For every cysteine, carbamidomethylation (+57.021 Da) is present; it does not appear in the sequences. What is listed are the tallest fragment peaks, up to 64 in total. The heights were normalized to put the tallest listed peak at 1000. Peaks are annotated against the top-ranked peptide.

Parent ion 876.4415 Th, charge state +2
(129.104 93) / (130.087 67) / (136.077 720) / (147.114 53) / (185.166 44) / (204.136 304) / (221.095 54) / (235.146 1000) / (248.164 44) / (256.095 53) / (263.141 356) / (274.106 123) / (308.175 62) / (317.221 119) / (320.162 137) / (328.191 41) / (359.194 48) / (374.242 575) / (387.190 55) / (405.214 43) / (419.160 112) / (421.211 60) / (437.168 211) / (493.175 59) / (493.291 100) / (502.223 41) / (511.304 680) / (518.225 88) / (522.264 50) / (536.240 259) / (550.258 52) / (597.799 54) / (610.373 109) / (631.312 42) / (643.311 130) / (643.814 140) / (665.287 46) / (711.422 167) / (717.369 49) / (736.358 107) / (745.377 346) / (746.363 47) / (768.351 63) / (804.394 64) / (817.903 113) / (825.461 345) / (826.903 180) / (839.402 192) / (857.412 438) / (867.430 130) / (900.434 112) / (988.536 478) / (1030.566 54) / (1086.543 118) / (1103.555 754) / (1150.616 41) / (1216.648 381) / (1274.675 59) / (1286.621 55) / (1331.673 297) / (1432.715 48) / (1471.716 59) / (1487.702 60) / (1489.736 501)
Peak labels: 147.114 y1 +K, 204.136 y2 +G, 317.221 y3 +L, 374.242 y4 +G, 511.304 y5 +H, 610.373 y6 +V, 711.422 y7 +T, 825.461 y8 +N, 988.536 y9 +Y, 1103.555 y10 +D, 1216.648 y11 +I, 1331.673 y12 +D, 1432.715 y13 +T, 1489.736 y14 +G, 745.377 y14^2, 826.903 y15^2 +Y, 263.141 b2 +VY, 320.162 b3 +G, 421.211 b4 +T, 536.240 b5 +D, 129.104 y1-H2O, 130.087 y1-NH3, 1471.716 y14-H2O, 817.903 y15-H2O^2, 518.225 b5-H2O, 631.312 b6-H2O, 235.146 a2, 867.430 precursor-H2O^2, 221.095 int YG, 256.095 int GTD-H2O, 274.106 int GTD, 308.175 int HGL, 387.190 int GTDI, 437.168 int YGTD, 136.077 immonium Y
Proposed sequence: VYGTDIDYNTVHGLGK (0.99)
PTMs: none; From protein: tRNA (guanine(10)-N(2))-methyltransferase TRMT11 (TRMT11, Q7Z4G4); Observed mass: 1750.868 Da

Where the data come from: Taxon: Homo sapiens. Fragmented by HCD.